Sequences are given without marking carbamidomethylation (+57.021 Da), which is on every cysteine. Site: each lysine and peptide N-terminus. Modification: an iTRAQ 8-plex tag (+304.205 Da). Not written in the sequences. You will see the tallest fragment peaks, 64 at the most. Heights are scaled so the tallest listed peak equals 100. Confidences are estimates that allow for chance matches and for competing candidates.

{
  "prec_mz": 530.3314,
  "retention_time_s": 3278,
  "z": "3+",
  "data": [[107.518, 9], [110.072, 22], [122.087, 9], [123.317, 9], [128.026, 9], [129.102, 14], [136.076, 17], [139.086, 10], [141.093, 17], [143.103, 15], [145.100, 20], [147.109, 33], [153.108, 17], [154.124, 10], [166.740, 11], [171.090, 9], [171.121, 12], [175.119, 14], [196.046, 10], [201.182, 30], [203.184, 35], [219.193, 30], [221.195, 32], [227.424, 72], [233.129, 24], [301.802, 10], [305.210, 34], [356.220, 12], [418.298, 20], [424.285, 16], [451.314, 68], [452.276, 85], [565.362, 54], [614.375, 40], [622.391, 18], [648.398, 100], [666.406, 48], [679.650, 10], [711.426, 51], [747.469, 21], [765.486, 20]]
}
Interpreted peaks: 136.076 = immonium Y | 305.210 = tag ion | 356.220 = y3^2+ | 424.285 = a1 | 451.314 = y1 | 452.276 = b1 | 565.362 = b2 | 614.375 = y2 | 648.398 = b3-H2O | 666.406 = b3 | 711.426 = y3 | 747.469 = b4-H2O
ID: FLTVIPYK, probability 99%
Modifications: only the fixed ones
Precursor mass error: -7.9 ppm
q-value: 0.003
Observed mass: 1587.972 Da

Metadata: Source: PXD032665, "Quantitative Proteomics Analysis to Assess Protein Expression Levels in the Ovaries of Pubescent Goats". Taxon: Capra hircus. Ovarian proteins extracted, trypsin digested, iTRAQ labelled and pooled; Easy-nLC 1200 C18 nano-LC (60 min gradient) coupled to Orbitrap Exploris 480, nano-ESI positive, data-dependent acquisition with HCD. Conditions of this sample: strain: Anhui white goat; material: ovary; itraq mix: prepubertal and pubertal ovaries. Cleaved with trypsin.